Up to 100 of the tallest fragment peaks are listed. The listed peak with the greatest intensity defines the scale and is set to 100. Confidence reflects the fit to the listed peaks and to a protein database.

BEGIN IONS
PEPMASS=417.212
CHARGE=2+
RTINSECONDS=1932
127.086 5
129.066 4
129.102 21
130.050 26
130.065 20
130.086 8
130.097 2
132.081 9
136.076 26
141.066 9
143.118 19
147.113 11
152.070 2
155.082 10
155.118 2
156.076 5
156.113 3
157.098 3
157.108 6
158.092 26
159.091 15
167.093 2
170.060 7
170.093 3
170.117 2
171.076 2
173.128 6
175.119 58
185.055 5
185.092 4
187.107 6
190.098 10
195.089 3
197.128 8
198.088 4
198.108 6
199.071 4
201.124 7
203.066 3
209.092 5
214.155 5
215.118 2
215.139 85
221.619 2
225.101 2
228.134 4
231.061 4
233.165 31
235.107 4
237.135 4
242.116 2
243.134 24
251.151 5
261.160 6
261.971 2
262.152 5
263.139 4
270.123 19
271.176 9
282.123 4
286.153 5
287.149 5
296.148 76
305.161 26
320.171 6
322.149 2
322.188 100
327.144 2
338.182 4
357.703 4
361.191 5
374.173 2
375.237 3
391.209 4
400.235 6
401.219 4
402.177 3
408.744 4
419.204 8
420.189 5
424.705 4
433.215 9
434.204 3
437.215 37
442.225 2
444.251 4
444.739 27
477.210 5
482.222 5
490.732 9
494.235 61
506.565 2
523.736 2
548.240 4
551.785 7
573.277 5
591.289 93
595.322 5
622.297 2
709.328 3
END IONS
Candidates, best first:
* LEPGDFR 0.98
Modified residues: none; Molecular formula: C37H56N10O12; Explained intensity: 54%; Bonds covered: 5 of 6; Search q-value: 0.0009; Cleavage: one end was not made by the enzyme
Marked peaks:
175.12	y1
322.19	y2
437.22	y3
494.24	y4
591.29	y5
296.15	y5²⁺
243.13	b2
157.11	y1-H2O
158.09	y1-NH3
305.16	y2-NH3
419.20	y3-H2O
420.19	y3-NH3
477.21	y4-NH3
573.28	y5-H2O
215.14	a2
127.09	internal PG-CO
155.08	internal PG

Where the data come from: The material is from Homo sapiens. Conditions of this sample: material: lens fiber cells; extract: urea-insoluble fraction; lens region: inner nucleus. Peptides were generated by digestion with trypsin. Setup: Q Exactive, HCD.